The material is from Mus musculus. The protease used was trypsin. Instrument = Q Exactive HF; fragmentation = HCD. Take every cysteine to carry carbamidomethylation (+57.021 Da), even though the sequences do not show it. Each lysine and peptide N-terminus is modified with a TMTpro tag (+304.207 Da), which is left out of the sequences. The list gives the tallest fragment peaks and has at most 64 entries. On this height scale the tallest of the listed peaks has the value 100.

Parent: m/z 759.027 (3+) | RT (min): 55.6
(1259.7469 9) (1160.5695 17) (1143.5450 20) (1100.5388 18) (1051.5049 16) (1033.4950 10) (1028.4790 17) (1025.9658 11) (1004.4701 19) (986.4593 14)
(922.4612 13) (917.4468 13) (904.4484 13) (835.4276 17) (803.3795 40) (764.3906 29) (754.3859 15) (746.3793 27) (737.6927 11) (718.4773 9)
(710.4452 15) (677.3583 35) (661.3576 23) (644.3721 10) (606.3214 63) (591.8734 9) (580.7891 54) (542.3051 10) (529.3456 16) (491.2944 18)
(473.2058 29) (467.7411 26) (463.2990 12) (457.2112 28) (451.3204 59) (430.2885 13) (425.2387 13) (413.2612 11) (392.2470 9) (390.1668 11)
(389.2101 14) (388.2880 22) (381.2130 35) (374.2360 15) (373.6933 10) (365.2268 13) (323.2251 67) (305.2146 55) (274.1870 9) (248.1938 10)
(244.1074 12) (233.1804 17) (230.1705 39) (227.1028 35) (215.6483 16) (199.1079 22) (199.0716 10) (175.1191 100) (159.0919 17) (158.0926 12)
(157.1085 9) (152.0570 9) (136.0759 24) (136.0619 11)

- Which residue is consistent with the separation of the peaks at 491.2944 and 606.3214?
  Delta = 115.0270; match: aspartate (D) (residue mass 115.0269).

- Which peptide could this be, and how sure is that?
  WDASASEPEYM(ox)EEVRR [confident, 99%]

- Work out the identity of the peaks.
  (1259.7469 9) [unknown] (1160.5695 17) [y9-CH4SO] (1143.5450 20) [unknown] (1100.5388 18) [unknown] (1051.5049 16) [b7] (1033.4950 10) [b7-H2O] (1028.4790 17) [unknown] (1025.9658 11) [unknown] (1004.4701 19) [unknown] (986.4593 14) [unknown]
(922.4612 13) [b6] (917.4468 13) [unknown] (904.4484 13) [b6-H2O] (835.4276 17) [b5] (803.3795 40) [unknown] (764.3906 29) [b4] (754.3859 15) [unknown] (746.3793 27) [b4-H2O] (737.6927 11) [parent-CH4SO^3] (718.4773 9) [unknown]
(710.4452 15) [unknown] (677.3583 35) [b3] (661.3576 23) [unknown] (644.3721 10) [unknown] (606.3214 63) [b2] (591.8734 9) [unknown] (580.7891 54) [unknown] (542.3051 10) [y4-NH3] (529.3456 16) [unknown] (491.2944 18) [b1]
(473.2058 29) [unknown] (467.7411 26) [unknown] (463.2990 12) [a1] (457.2112 28) [unknown] (451.3204 59) [unknown] (430.2885 13) [y3] (425.2387 13) [unknown] (413.2612 11) [y3-NH3] (392.2470 9) [unknown] (390.1668 11) [internal PEY]
(389.2101 14) [unknown] (388.2880 22) [unknown] (381.2130 35) [unknown] (374.2360 15) [unknown] (373.6933 10) [unknown] (365.2268 13) [unknown] (323.2251 67) [unknown] (305.2146 55) [whole tag] (274.1870 9) [unknown] (248.1938 10) [unknown]
(244.1074 12) [unknown] (233.1804 17) [unknown] (230.1705 39) [unknown] (227.1028 35) [unknown] (215.6483 16) [y3^2] (199.1079 22) [unknown] (199.0716 10) [unknown] (175.1191 100) [y1] (159.0919 17) [immonium W] (158.0926 12) [y1-NH3]
(157.1085 9) [y1-H2O] (152.0570 9) [unknown] (136.0759 24) [immonium Y] (136.0619 11) [unknown]

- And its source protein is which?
  Mitofusin-2 (Mfn2, Q80U63), residues 260 to 275.

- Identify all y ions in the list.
  y1 and y3.

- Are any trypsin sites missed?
  The enzyme failed to cut after R15, giving a count of 1.